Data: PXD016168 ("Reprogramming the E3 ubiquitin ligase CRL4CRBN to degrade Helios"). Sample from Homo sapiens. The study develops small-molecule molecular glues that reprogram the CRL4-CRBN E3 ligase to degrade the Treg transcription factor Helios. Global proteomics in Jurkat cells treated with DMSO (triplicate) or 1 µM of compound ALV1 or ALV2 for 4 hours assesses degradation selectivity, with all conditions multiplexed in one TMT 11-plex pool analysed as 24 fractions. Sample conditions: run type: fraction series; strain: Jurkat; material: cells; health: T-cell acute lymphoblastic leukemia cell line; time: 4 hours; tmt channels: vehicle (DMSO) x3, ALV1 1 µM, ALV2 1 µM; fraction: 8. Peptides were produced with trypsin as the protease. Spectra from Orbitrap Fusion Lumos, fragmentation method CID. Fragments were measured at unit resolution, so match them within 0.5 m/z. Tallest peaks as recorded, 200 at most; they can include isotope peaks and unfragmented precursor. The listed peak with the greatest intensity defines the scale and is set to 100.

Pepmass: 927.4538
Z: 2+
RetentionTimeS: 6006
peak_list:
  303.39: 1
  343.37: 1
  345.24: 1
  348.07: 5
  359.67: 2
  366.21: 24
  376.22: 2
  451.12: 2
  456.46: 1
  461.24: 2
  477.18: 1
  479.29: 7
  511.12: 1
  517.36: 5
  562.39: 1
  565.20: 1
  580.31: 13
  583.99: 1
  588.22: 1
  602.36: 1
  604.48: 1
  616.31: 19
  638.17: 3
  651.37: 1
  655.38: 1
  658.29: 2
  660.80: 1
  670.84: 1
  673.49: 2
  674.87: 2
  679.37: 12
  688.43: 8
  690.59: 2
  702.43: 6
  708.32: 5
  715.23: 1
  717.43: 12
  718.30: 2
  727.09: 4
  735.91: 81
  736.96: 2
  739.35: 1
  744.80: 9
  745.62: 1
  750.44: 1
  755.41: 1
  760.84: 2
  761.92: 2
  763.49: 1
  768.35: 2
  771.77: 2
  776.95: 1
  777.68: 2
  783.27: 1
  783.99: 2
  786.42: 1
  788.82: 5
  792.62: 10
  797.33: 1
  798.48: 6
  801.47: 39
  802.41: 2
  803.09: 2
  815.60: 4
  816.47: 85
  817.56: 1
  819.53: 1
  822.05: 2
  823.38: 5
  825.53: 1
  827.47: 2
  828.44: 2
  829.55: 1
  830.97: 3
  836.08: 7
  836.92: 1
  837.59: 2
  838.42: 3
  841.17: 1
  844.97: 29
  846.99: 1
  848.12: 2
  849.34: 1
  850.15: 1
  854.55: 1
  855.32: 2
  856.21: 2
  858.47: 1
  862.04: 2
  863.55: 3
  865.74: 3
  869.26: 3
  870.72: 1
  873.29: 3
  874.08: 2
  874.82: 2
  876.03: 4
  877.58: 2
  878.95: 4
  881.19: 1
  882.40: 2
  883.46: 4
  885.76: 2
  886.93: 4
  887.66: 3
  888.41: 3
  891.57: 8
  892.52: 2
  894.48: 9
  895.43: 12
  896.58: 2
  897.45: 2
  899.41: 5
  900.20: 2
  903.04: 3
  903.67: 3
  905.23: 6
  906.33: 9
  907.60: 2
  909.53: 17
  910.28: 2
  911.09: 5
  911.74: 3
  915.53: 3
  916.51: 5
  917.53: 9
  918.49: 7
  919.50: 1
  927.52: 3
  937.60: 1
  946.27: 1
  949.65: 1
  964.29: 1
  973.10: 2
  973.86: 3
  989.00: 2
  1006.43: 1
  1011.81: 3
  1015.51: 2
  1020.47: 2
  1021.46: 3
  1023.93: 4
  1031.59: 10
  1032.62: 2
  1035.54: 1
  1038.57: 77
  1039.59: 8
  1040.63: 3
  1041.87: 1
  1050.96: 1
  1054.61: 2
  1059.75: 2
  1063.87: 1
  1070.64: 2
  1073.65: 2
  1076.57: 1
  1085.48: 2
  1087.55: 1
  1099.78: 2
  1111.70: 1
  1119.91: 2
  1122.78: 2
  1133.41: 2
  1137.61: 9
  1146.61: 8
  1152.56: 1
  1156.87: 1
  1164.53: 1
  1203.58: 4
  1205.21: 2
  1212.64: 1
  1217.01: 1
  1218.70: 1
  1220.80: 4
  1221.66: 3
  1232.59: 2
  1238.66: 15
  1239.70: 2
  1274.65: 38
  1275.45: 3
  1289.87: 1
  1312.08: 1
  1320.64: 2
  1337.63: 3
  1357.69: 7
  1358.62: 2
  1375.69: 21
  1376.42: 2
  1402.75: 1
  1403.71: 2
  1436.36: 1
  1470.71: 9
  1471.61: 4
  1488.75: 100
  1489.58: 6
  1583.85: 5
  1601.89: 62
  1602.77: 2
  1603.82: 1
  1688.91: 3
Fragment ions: y3+ (366.21) | y4+ (479.29) | y5+ (580.31) | y7+ (708.32) | y8+ (823.38) | y10+ (1038.57) | y11+ (1137.61) | y12+ (1238.66) | y13+ (1337.63) | b3+ (517.36) | b4+ (616.31) | b5+ (717.43) | b6+ (816.47) | b7+ (917.53) | b8+ (1031.59) | b9+ (1146.61) | b10+ (1203.58) | b11+ (1274.65) | b12+ (1375.69) | b13+ (1488.75) | b14+ (1601.89) | b15+ (1688.91) | y10-H2O+ (1020.47) | y10-NH3+ (1021.46) | y13-NH3+ (1320.64) | b6-H2O+ (798.48) | b12-H2O+ (1357.69) | b13-H2O+ (1470.71) | b14-H2O+ (1583.85) | b5+ isotope (718.30) | b6+ isotope (817.56) | b8+ isotope (1032.62) | y10+ isotope (1039.59) | y12+ isotope (1239.70) | b11+ isotope (1275.45) | b12-H2O+ isotope (1358.62) | b13-H2O+ isotope (1471.61) | b13+ isotope (1489.58) | b14+ isotope (1602.77)
Top candidate: (+229.16)-DGDVTVTNDGATILSM(+15.99)
Confidence in the match: confident
Other contenders: none in contention
Modifications: a TMT 6/10/11-plex tag on the N-terminus and oxidation on M16
Molecular formula: C73[13C]4H129N18[15N]O31S
Calculated mass: 1852.8927 Da
Share of listed intensity explained: 52%
Bond coverage: 13 of 15
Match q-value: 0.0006
Protein's organism: Homo sapiens
Precursor neutral mass: 1852.893 Da
Order taken from the database: D1-D3